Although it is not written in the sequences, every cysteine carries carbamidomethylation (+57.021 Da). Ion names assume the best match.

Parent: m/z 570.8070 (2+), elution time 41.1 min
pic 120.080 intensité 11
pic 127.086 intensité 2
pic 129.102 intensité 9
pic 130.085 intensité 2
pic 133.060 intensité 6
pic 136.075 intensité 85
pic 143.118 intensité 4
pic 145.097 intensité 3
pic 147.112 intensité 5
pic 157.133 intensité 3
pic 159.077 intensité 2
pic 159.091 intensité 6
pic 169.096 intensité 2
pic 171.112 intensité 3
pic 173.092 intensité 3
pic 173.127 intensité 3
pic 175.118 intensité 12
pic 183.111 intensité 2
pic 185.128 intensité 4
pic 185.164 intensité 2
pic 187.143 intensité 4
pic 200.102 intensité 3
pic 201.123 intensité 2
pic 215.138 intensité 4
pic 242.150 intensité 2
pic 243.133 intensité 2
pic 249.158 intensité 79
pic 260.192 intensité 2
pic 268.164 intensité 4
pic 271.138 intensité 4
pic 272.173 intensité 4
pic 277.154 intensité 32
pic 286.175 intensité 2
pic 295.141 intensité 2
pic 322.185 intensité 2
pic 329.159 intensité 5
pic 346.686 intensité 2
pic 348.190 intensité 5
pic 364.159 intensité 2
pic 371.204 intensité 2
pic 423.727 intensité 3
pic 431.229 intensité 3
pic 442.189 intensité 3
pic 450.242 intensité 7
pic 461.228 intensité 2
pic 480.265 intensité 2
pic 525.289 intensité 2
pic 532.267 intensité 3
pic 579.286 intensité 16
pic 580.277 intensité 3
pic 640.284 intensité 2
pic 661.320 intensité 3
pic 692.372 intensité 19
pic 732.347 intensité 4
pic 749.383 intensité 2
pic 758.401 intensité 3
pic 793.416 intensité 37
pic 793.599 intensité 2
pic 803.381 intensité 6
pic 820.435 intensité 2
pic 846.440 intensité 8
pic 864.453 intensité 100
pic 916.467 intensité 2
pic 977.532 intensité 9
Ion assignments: 175.118: y1; 322.185: y2; 450.242: y3; 579.286: y4; 692.372: y5; 346.686: y5++; 793.416: y6; 864.453: y7; 977.532: y8; 277.154: b2; 348.190: b3; 846.440: y7-H2O; 423.727: y7-H2O++; 480.265: y8-H2O++; 431.229: b4-H2O; 249.158: a2; 145.097: internal AT-CO; 157.133: internal LA-CO; 173.092: internal AT; 185.128: internal LA; 187.143: internal TL-CO; 215.138: internal TL; 243.133: internal LE; 268.164: internal LAT-H2O; 286.175: internal LAT; 120.080: immonium F; 136.075: immonium Y
Candidates, best first:
1) YLATLEQFR | 0.99
Modifications: none
Share of listed intensity explained: 80%
Organism: Caenorhabditis elegans

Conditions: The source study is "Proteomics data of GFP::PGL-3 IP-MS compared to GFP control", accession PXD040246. The biological source of the sample is Caenorhabditis elegans. Recorded for this sample: material: embryos; treatment: heat stress (26 °C); extract: GFP-Trap immunoprecipitation. The enzyme used for digestion was trypsin. The mass spectrometer used was Orbitrap Exploris 480, with HCD as the fragmentation method.